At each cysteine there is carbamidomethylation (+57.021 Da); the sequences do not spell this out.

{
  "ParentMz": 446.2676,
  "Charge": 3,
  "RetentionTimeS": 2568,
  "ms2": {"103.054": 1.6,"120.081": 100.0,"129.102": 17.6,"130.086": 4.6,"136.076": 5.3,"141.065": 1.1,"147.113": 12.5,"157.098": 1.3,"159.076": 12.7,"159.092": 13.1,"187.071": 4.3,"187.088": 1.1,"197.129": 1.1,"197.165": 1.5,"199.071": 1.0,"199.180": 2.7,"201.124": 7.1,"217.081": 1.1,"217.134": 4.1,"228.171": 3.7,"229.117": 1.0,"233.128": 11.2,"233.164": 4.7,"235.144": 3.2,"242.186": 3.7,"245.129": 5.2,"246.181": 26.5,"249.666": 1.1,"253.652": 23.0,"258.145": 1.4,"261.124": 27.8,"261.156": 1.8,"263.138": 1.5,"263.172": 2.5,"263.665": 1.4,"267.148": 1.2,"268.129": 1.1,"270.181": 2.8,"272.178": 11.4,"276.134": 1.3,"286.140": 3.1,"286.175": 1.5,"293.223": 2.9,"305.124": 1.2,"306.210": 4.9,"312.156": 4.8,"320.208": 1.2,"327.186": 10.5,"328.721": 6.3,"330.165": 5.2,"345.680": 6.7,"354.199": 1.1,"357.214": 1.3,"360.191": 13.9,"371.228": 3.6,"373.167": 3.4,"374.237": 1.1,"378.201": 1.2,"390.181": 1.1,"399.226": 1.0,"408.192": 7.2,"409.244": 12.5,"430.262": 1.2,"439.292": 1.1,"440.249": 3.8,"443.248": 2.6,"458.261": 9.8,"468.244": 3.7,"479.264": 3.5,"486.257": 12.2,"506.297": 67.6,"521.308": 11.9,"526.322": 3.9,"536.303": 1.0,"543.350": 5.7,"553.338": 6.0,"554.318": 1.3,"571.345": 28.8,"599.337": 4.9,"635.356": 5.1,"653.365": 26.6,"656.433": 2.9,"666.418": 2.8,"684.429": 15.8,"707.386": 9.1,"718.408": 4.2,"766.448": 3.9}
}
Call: IKESLIFPYVK (prob. 0.99)
Modified residues: none
Elemental formula: C66H105N13O16
Error: +0.6 ppm
Share of listed intensity explained: 75%
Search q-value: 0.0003
From protein: Isocitrate dehydrogenase [NADP] (PSYICH_LOCUS5210, A0A9P0CM69)
Residues: 60-70
Protein's organism: Psylliodes chrysocephalus
Matched peaks: 120.081 imm(F), 129.102 y1-H2O, 130.086 y1-NH3, 136.076 imm(Y), 147.113 y1, 199.071 int. ES-H2O, 201.124 int. SL, 217.081 int. ES, 217.134 int. FP-CO, 228.171 y2-H2O, 233.128 int. PY-CO, 235.144 int. YV-CO, 242.186 b2, 245.129 int. FP, 246.181 y2, 253.652 y4²⁺, 258.145 int. KE, 261.124 int. PY, 263.138 int. YV, 286.175 b5²⁺, 312.156 int. ESL-H2O, 327.186 y5²⁺, 330.165 int. ESL, 354.199 b3-NH3, 360.191 int. PYV, 371.228 b3, 408.192 int. FPY, 409.244 y3, 440.249 b4-H2O, 443.248 int. ESLI, 458.261 b4, 506.297 y4, 543.350 a5, 553.338 b5-H2O, 554.318 b5-NH3, 571.345 b5, 653.365 y5, 656.433 a6, 666.418 b6-H2O, 684.429 b6, 766.448 y6

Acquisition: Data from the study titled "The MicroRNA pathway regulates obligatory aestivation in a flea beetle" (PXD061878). The sample was sourced from Psylliodes chrysocephalus. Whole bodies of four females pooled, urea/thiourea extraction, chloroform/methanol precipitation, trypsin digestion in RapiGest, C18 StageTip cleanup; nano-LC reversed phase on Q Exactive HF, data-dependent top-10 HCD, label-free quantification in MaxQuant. Recorded for this sample: material: whole body, adult females (pool of 4). enzyme=trypsin. The data were collected using HCD fragmentation.